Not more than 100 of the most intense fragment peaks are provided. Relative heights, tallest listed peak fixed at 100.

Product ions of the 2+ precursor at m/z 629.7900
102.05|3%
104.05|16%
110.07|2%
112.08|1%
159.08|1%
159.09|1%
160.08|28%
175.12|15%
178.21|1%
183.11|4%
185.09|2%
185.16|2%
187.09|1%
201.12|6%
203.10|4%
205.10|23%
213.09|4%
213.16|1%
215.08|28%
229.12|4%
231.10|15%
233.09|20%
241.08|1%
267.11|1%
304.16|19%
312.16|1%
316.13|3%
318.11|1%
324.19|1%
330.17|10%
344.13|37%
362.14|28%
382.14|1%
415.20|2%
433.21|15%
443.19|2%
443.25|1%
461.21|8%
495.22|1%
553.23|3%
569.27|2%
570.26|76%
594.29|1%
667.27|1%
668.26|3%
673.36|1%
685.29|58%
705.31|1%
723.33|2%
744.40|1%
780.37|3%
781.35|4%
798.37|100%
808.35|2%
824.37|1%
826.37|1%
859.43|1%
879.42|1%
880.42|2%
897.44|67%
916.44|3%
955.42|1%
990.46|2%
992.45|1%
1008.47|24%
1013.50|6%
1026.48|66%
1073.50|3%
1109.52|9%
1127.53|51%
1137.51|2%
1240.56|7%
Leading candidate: MTEVLDHEER (confidence 99%)
Modified residues: none | Matched intensity: 90% | Backbone bonds with an ion: 9 of 9 | Neutral mass: 1257.565 Da
Fragment annotation: 175.12 (y1); 304.16 (y2); 433.21 (y3); 570.26 (y4); 685.29 (y5); 798.37 (y6); 897.44 (y7); 1026.48 (y8); 1127.53 (y9); 233.09 (b2); 362.14 (b3); 461.21 (b4); 826.37 (b7); 955.42 (b8); 553.23 (y4-NH3); 668.26 (y5-NH3); 780.37 (y6-H2O); 781.35 (y6-NH3); 879.42 (y7-H2O); 880.42 (y7-NH3); 1008.47 (y8-H2O); 1109.52 (y9-H2O); 215.08 (b2-H2O); 344.13 (b3-H2O); 443.19 (b4-H2O); 205.10 (a2); 185.16 (int(VL-CO)); 201.12 (int(EV-CO)); 203.10 (int(TE-CO)); 213.09 (int(TE-H2O)); 213.16 (int(VL)); 229.12 (int(EV)); 231.10 (int(TE)); 267.11 (int(HE)); 312.16 (int(TEV-H2O)); 330.17 (int(TEV)); 382.14 (int(DHE)); 443.25 (int(TEVL)); 495.22 (int(LDHE)); 102.05 (imm E); 104.05 (imm M); 110.07 (imm H)

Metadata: Sample details: material: cells. Digested with trypsin. Instrument used: Orbitrap Fusion Lumos.